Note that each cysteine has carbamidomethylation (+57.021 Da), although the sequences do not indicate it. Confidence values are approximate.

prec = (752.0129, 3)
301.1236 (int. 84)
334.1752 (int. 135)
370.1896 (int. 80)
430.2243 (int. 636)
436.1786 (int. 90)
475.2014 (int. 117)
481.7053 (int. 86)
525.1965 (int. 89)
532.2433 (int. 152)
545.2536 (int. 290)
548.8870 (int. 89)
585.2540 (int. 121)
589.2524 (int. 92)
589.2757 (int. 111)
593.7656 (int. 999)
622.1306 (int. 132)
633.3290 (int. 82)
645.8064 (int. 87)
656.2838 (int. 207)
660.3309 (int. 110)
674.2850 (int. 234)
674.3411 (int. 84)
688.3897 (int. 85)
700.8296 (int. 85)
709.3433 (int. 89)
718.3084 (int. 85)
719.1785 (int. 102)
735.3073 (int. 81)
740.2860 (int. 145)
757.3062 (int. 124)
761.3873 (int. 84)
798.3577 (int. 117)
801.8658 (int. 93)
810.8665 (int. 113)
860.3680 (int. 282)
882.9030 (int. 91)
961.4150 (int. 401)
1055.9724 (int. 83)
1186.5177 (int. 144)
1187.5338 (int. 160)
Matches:
  GYIWNYGTLPQTWEDPGEK | 0.90
Modified residues: none
Chemical formula: C105H144N24O32
Monoisotopic mass: 2253.0378 Da
Mass error: -9.3 ppm
Intensity explained: 62%
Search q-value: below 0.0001
Measured neutral mass: 2253.017 Da
Peak identities: 430.2243 y_4; 545.2536 y_5; 674.2850 y_6; 860.3680 y_7; 961.4150 y_8; 1186.5177 y_10; 593.7656 y_10^2; 700.8296 y_12^2; 810.8665 y_14^2; 334.1752 b_3; 656.2838 y_6-H2O; 585.2540 y_10-NH3^2; 801.8658 y_14-H2O^2; 301.1236 int. WN; 436.1786 int. NYGT; 757.3062 int. PQTWED

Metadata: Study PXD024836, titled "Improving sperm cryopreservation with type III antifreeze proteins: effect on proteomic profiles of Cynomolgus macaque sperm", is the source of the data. Sample details: organism: Macaca fascicularis; material: sperm. The protease here was trypsin. Note that the instrument was timsTOF Pro.